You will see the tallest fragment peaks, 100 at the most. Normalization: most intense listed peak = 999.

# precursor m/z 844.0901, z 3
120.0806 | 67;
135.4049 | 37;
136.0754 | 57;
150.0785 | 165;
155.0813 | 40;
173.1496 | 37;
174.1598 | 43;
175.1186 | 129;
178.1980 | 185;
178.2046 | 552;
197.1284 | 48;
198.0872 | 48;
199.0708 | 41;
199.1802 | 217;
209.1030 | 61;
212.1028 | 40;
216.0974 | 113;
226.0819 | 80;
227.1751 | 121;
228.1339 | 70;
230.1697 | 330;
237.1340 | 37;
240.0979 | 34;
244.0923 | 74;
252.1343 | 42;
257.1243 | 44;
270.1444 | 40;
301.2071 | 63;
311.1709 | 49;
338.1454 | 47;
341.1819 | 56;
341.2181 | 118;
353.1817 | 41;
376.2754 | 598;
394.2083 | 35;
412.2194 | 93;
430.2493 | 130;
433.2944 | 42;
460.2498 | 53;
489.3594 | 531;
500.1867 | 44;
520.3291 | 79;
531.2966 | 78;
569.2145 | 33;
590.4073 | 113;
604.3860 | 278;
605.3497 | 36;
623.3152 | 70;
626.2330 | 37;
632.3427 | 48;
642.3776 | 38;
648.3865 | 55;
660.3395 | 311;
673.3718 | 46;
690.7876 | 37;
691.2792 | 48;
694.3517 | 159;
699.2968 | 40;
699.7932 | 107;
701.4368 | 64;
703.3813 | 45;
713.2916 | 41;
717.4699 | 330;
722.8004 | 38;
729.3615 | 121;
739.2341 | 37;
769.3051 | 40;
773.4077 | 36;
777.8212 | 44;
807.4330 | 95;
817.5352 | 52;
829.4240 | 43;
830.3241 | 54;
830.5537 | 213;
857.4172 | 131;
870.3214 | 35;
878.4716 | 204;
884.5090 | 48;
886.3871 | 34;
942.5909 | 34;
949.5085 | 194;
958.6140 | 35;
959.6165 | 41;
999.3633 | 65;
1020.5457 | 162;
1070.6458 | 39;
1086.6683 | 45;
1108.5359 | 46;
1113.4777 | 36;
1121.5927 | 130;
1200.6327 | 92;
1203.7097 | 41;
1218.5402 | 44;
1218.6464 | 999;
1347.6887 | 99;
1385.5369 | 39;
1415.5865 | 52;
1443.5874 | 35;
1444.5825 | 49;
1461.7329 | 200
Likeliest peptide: AHEAC(cam)GPM(ox)EIDSALNTVQTLK(tmt)
Certainty: fairly high, 95%
Bonds covered: 11 of 20
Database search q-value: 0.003
Source protein: Talin-2 (Tln2, Q71LX4)
Protein positions: 1044-1064
Fragment matches: {"b2": 209.10, "whole tag": 230.17, "b3": 338.15, "y1": 376.28, "y2": 489.36, "b9 2+": 500.19, "b5": 569.21, "y3": 590.41, "b6": 626.23, "y4-NH3": 701.44, "y5": 817.54, "b8": 870.32, "b9": 999.36, "b13": 1385.54}

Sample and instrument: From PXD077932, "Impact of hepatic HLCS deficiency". The material is from Mus musculus. The sample: run type: fraction series; material: liver; genotype: Hlcs floxed; time: 24 h fasted; tmt mix: eGFP-injected control and iCre-injected Hlcs liver knockout; fraction: 17. Digest: trypsin. Spectra were acquired by HCD fragmentation; the instrument was Orbitrap Fusion Lumos.